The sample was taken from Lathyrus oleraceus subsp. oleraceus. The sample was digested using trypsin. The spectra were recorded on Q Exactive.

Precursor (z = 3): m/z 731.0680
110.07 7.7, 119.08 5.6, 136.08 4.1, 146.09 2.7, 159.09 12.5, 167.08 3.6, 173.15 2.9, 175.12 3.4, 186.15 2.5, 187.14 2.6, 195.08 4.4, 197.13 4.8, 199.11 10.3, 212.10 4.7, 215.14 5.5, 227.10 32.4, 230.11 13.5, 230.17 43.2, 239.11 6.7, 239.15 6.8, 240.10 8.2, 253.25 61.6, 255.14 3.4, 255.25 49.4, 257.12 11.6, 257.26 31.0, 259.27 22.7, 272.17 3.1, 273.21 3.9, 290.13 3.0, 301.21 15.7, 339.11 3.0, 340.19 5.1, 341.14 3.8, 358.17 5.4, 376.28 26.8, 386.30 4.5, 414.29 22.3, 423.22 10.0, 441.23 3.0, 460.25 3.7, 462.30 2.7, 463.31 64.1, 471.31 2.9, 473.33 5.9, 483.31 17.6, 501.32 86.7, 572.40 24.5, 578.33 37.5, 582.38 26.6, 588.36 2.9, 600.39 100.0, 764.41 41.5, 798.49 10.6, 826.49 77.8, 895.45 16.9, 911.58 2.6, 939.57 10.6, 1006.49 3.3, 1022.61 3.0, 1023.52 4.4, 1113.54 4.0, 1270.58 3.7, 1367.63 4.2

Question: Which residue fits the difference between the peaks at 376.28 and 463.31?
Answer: A gap of 87.03 fits serine (S), residue mass 87.03.

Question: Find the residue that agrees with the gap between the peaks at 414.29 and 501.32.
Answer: Gap of 87.03 observed, consistent with residue mass 87.03 for serine (S).

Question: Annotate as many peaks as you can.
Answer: 600.39 [b(4)] | 501.32 [b(3)] | 826.49 [b(6)] | 463.31 [y(2)] | 230.17 [tag ion] | 764.41 [y(4)] | 578.33 [y(3)] | 227.10 [internal-PE] | 376.28 [y(1)] | 582.38 [b(4)-H2O] | 572.40 [a(4)] | 414.29 [b(2)] | 483.31 [b(3)-H2O] | 895.45 [y(5)] | 301.21 [b(1)] | 230.11 [internal-TQ] | 159.09 [imm(W)] | 257.12 [internal-QQ] | 798.49 [a(6)] | 939.57 [b(7)] | 199.11 [internal-PE-CO] | 473.33 [a(3)] | 215.14 [internal-IT] | 358.17 [internal-TQQ] | 340.19 [internal-PEI] | 197.13 [internal-VP] | 212.10 [internal-TQ-H2O] | 386.30 [a(2)] | 1023.52 [y(6)] | 273.21 [a(1)] | 1006.49 [y(6)-NH3] | 441.23 [internal-PEIT] | 1022.61 [b(8)-H2O] | 911.58 [a(7)] | 187.14 [internal-IT-CO]

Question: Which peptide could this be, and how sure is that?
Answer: (+229.16)-ALSVPEITQQMWDSK(+229.16) (0.99)